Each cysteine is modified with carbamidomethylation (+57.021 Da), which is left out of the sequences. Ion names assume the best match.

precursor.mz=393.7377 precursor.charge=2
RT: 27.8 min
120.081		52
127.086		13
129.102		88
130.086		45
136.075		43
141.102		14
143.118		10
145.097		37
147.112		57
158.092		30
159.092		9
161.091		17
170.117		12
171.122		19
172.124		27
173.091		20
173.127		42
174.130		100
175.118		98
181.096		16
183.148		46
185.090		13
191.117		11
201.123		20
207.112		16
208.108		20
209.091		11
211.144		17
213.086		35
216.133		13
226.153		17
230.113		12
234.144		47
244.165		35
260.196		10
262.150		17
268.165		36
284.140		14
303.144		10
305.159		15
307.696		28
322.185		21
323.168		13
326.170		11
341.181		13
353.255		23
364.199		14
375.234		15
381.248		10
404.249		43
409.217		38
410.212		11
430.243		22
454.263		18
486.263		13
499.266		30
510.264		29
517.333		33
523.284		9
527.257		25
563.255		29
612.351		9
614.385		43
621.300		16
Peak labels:
  129.10 y1-H2O
  147.11 y1
  234.14 y2
  130.09 y1-NH3
  614.39 y6
  404.25 y4
  145.10 a2
  268.17 internal PLG
  517.33 y5
  307.70 y6++
  173.09 b2
  216.13 y2-H2O
  381.25 internal PLGI
Proposed sequence: ATPLGISK (high)
Elemental formula: C35H63N9O11
Calculated mass: 785.4647 Da
Precursor mass error: -4.9 ppm
Explained intensity: 30%
Bond coverage: 5 of 7
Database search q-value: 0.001
Protein match: Intraflagellar transport protein 122 homolog (Ift122, Q6NWV3)
Position in protein: 929-936
Observed mass: 785.461 Da

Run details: The sample material stems from Mus musculus. Sample details: material: male germ cells; fraction: fraction 3. Cleaved with trypsin. Recorded with HCD fragmentation (instrument: Q Exactive HF).